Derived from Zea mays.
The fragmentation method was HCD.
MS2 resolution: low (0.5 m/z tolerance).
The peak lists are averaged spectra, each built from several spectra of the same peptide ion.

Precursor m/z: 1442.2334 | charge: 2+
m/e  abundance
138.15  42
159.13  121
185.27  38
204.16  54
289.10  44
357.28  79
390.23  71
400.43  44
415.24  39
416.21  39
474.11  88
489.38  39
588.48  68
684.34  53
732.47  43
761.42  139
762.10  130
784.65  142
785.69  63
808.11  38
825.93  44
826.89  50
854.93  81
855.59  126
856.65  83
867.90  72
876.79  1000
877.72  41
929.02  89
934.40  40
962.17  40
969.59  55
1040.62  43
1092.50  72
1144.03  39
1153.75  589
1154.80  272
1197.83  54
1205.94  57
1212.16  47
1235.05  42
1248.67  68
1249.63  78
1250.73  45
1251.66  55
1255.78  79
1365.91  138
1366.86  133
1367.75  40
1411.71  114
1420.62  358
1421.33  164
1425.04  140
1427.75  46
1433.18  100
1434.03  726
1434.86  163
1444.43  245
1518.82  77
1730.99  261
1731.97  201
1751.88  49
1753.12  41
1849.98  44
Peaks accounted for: y17^2+ at 876.79, y12 at 1153.75, y12 M+1 at 1154.80, b15 at 1730.99, b15 M+1 at 1731.97, y8 at 784.65, y15^2+ at 761.42, y14 at 1365.91, y14 M+1 at 1366.86, y9 at 855.59, imm W at 159.13, precursor-18^2+ at 1433.18, b4 at 474.11, y9 M+1 at 856.65, b3-18 at 357.28, b13 at 1518.82, y21^2+ at 1092.50, y4 at 390.23, y10 at 969.59, y13-17 at 1251.66, b6-17 at 684.34, y17 at 1751.88, y3 at 289.10, y18-17 at 1849.98, y11 at 1040.62, y18^2+ at 934.40, y5 at 489.38
ID: STWVNLTSQDTERPDLANAPVVVTGGR (confidence 99%)
Molecular formula: C123H199N37O43 | Calculated mass: 2882.4522 Da | Explained intensity: 54%